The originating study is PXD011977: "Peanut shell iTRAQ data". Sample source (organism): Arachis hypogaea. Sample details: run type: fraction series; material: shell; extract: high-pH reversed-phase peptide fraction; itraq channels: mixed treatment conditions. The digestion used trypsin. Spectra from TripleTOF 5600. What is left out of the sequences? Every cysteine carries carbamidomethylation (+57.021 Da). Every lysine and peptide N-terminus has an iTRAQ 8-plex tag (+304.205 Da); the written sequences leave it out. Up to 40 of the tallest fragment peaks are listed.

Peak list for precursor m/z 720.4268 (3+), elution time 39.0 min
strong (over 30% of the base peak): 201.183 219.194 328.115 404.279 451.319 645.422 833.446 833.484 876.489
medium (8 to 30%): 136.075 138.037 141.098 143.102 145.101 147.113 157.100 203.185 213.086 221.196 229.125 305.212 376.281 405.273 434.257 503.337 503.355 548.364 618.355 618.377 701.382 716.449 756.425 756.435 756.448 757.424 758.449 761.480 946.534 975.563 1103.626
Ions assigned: y1 (451.32); y2 (548.36); y3 (645.42); y4 (716.45); y11++ (756.45); b1 (434.26); b4 (761.48); b5 (876.49); b6 (975.56); b7 (1103.63); tag ion (305.21)
Proposed sequence: ELTLDVQNIIAPPK (99%)
PTMs: only the fixed ones; Elemental formula: C84[13C]14H167N23[15N]2O28; Error: -11.0 ppm; Residues whose order the peaks leave open: L2-T3, N8-I10